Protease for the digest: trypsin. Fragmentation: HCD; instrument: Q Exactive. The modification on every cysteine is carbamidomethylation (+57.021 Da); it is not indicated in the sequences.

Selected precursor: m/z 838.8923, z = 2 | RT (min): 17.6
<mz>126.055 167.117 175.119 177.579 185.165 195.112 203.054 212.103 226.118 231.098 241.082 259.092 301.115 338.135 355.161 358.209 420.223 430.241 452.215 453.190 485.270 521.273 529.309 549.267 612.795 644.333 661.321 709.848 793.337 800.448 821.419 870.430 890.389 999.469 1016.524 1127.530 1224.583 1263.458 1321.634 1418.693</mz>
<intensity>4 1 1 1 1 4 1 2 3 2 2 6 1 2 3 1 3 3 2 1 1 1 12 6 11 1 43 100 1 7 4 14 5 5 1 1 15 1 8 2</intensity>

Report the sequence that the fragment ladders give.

A precursor at m/z 838.8923 with charge 2+ means a neutral mass of 1675.770 Da.

From a start of water plus a proton (19.018), the y ions read from the C-terminal end:
y1 175.119: +156.101 = R
y? 430.241: +255.122 = a stretch that the mass alone does not identify
y? 529.309: +99.068 = V
y? 644.333: +115.024 = D
y? 870.430: +226.097 = a gap that fits E + P (order open)
y? 999.469: +129.039 = E
y? 1127.530: +128.061 = Q
y? 1224.583: +97.053 = P
y? 1321.634: +97.051 = P
y? 1418.693: +97.059 = P
Last y ion to whole peptide (MH+): 258.08 = a gap consistent with E + E

Combined: [gap 258.08]PPPQE[gap 226.097]DV[gap 255.122]R. These steps give only the mass of each gap.

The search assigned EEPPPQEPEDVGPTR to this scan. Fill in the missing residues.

- EE: calculated 258.085, observed 258.08
- PE: calculated 226.095, observed 226.097
- GPT: calculated 255.122, observed 255.122
The whole peptide comes to 1675.769 Da, against 1675.770 measured.

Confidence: 99%
Explained peaks:
- 167.117: int PP-CO
- 175.119: y(1)
- 195.112: int PP
- 226.118: int PQ
- 231.098: a(2)
- 241.082: b(2)-H2O
- 259.092: b(2)
- 338.135: b(3)-H2O
- 355.161: int PQE
- 420.223: int PPPQ
- 430.241: y(4)
- 452.215: int PPQE
- 529.309: y(5)
- 549.267: int PPPQE
- 612.795: y(11)²⁺
- 644.333: y(6)
- 661.321: y(12)²⁺
- 709.848: y(13)²⁺
- 870.430: y(8)
- 999.469: y(9)
- 1127.530: y(10)
- 1224.583: y(11)
- 1321.634: y(12)
- 1418.693: y(13)